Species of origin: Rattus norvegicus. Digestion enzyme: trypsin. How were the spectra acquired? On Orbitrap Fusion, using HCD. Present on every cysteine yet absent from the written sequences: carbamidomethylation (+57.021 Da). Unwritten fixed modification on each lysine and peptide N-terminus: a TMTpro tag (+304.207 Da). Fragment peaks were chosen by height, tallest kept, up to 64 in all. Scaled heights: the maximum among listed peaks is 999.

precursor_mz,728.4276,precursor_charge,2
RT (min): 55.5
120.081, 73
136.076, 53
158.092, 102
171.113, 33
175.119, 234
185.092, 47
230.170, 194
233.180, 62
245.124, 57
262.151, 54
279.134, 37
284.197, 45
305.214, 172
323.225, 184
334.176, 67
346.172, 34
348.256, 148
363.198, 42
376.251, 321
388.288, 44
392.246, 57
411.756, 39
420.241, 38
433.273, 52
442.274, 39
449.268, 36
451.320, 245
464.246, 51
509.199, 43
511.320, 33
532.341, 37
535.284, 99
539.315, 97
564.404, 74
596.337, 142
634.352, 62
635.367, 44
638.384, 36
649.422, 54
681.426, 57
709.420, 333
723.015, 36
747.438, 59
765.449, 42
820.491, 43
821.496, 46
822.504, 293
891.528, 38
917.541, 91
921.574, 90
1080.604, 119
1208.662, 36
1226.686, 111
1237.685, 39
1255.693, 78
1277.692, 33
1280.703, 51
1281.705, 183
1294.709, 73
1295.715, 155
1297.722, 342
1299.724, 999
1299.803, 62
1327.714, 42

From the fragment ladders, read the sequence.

Precursor neutral mass is 1454.841 Da (m/z 728.4276, charge state 2+).

Take water plus a proton (19.018) as the start and read the y series from the C-terminus:
y1 175.119: +156.101 = R
y2 262.151: +87.032 = S
y3 363.198: +101.047 = T
y4 464.246: +101.048 = T
y5 535.284: +71.038 = A
y6 634.352: +99.068 = V
y7 747.438: +113.086 = L/I
y9 917.541: +170.103 = a gap, perhaps A + V, or G + L/I
y10 1080.604: +163.063 = Y
Interval from the last y ion to the full peptide (MH+): 375.24 = A with the terminal +304.21

b series (read from the N-terminus; start 1.007, a proton):
b1 376.251: +375.244 = A with the terminal +304.21
b2 539.315: +163.064 = Y
b3 596.337: +57.022 = G
b4 709.420: +113.083 = L/I
b5 822.504: +113.084 = L/I
b6 921.574: +99.070 = V

matched_peptide = AYGLLVATTSR; calculated_mass = 1454.842 Da. The steps do not tell L from I, so the letters chosen there are not shown by the ladders.

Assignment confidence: 99%
Peak assignments: 175.119 -> y1; 262.151 -> y2; 363.198 -> y3; 464.246 -> y4; 535.284 -> y5; 634.352 -> y6; 747.438 -> y7; 917.541 -> y9; 1080.604 -> y10; 376.251 -> b1; 539.315 -> b2; 596.337 -> b3; 709.420 -> b4; 822.504 -> b5; 921.574 -> b6; 158.092 -> y1-NH3; 245.124 -> y2-NH3; 346.172 -> y3-NH3; 348.256 -> a1; 511.320 -> a2; 681.426 -> a4; 284.197 -> int GLL; 334.176 -> int YGL; 136.076 -> immonium Y; 305.214 -> intact tag